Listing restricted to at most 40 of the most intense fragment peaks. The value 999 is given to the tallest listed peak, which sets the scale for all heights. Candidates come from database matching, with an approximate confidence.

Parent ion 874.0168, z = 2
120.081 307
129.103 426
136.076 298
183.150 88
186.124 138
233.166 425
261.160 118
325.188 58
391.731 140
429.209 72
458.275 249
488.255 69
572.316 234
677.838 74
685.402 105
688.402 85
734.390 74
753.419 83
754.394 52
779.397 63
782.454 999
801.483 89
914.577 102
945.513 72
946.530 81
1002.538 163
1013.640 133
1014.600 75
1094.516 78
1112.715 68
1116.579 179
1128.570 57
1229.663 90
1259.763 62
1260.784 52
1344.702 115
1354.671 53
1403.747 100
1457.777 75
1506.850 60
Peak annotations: 688.402 y6; 801.483 y7; 914.577 y8; 1013.640 y9; 1112.715 y10; 1259.763 y11; 753.419 y13^2+; 488.255 b4; 734.390 b6; 946.530 b8; 129.103 y1-H2O; 120.081 imm(F)
Candidates:
* KIMDFVVLLKNEGIK, probability 0.99
Molecular formula: C81H139N19O21S; Monoisotopic mass: 1746.0114 Da; Mass error: +4.4 ppm; Intensity explained: 27%; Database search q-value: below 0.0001; From protein: Diaminopimelate decarboxylase (lysA, Q6LXZ3); Position in protein: 229-243; Measured neutral mass: 1746.019 Da
Probably mixed in: IFNGAGKPLDGGPEIIAEEKLDINGYPLNPVSR (4+), giving 261.160 b2; 458.275 y4; 572.316 y5; 685.402 y6; 782.454 y7; 945.513 y8; 1002.538 y9; 1116.579 y10; 1229.663 y11; 1457.777 y13

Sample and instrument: The study covers Nitratidesulfovibrio vulgaris str. Hildenborough and Methanococcus maripaludis S2. Sample conditions: treatment: monoculture; material: whole cells; medium: CCMA medium, anaerobic, 37 °C; time: stationary phase. Digest: trypsin. Acquisition: HCD on Orbitrap Exploris 480.